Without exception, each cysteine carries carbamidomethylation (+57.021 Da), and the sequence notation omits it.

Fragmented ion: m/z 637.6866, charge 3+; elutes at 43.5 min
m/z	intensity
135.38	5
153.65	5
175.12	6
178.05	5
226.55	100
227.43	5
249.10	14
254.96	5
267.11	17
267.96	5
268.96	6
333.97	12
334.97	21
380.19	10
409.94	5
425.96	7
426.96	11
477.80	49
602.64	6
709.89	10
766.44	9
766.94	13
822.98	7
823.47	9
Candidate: EHLIFTTDPEKGVLRR
Estimated confidence: 0.45
Alternatives: EHIIFTTDPEKGVLRR, 0.45
Observed mass: 1910.038 Da
Ion assignments (best match):
135.38	5	?
153.65	5	?
175.12	6	y1
178.05	5	?
226.55	100	?
227.43	5	?
249.10	14	b2-H2O
254.96	5	?
267.11	17	b2
267.96	5	?
268.96	6	?
333.97	12	?
334.97	21	?
380.19	10	b3
409.94	5	?
425.96	7	?
426.96	11	?
477.80	49	y8++
602.64	6	?
709.89	10	y12++
766.44	9	y13++
766.94	13	y13++ M+1
822.98	7	y14++
823.47	9	y14++ M+1

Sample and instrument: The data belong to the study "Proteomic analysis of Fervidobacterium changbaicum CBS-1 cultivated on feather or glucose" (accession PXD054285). The sample comes from Fervidobacterium changbaicum. Conditions of this sample: strain: CBS-1; genome: CP026721. Protein digestion was performed with trypsin. Instrument used: Orbitrap Exploris 480.